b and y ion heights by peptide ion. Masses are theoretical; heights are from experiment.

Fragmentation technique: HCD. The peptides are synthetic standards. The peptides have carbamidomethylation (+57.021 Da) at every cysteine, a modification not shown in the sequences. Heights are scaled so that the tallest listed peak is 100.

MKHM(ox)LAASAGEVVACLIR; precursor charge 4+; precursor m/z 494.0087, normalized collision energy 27
572.268	100 b11(2+)
632.355	93 y5
621.802	71 b12(2+)
561.318	51 y4
731.423	33 y6
401.287	16 y3
507.747	14 b10(2+)
671.336	11 b13(2+)
1143.529	10 b11
288.203	8 y2
316.681	8 y5(2+)
175.119	7 y1
281.163	7 y4(2+)
479.236	6 b9(2+)
366.215	5 y6(2+)
657.321	4 b5
706.855	4 b14(2+)
728.358	3 b6
799.395	3 b7
830.492	3 y7
1014.486	3 b10
600.305	2 b17(3+)
786.870	1 b15(2+)

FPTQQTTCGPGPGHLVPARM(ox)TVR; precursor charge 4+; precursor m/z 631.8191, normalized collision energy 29
675.377	100 y12(2+)
752.414	100 y14(2+)
780.925	75 y15(2+)
501.945	67 y14(3+)
703.888	58 y13(2+)
450.587	50 y12(3+)
520.952	50 y15(3+)
860.940	42 y16(2+)
1021.441	42 b9
641.661	33 y18(3+)
760.716	33 y21(3+)
245.128	25 b2
574.296	25 y16(3+)
598.340	25 y10(2+)
602.293	25 b5
911.464	25 y17(2+)
399.229	17 y10(3+)
474.235	17 b4
529.811	17 y9(2+)
607.979	17 y17(3+)
626.851	17 y11(2+)
684.347	17 y19(3+)
175.119	8 y1
346.176	8 b3
423.734	8 y7(2+)
469.594	8 y13(3+)
473.269	8 y8(2+)
703.341	8 b6
727.034	8 y20(3+)
804.389	8 b7
1026.017	8 y19(2+)
1175.515	8 b11

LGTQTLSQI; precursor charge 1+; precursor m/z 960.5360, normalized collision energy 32
501.267	100 b5
400.219	56 b4
347.193	48 y3
614.351	42 b6
272.160	38 b3
561.324	25 y5
260.160	23 y2
701.383	23 b7
171.113	21 b2
829.441	21 b8
460.277	10 y4

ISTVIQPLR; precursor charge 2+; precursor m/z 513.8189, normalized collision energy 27
626.398	100 y5
826.515	57 y7
513.314	54 y4
913.547	45 y8
385.256	38 y3
725.467	36 y6
201.123	33 b2
514.324	16 b5
313.703	14 y5(2+)
401.239	13 b4
413.761	7 y7(2+)
302.171	6 b3
175.119	4 y1
363.237	3 y6(2+)
457.277	2 y8(2+)
642.382	1 b6

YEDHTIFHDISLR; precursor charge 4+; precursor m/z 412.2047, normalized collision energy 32
603.346	100 y5
488.319	72 y4
375.235	71 y3
370.706	50 y6(2+)
175.119	29 y1
444.240	24 y7(2+)
740.405	19 y6
413.560	16 y10(3+)
551.306	14 y9(2+)
288.203	12 y2
887.473	11 y7
451.902	8 y11(3+)
500.782	6 y8(2+)
494.916	4 y12(3+)
273.103	3 b4(2+)
293.113	3 b2
579.746	3 b9(2+)
619.836	3 y10(2+)
1000.557	3 y8
522.233	2 b8(2+)
646.247	2 b5
759.331	2 b6
906.399	2 b7
334.191	1 y8(3+)
545.199	1 b4
1101.605	1 y9

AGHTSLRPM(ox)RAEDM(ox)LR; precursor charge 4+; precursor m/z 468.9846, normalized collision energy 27
536.605	100 y13(3+)
453.727	38 y7(2+)
582.291	33 y14(3+)
601.298	29 y15(3+)
502.922	24 y12(3+)
266.125	19 b3
480.233	10 b13(3+)
575.771	10 y9(2+)
129.066	5 b2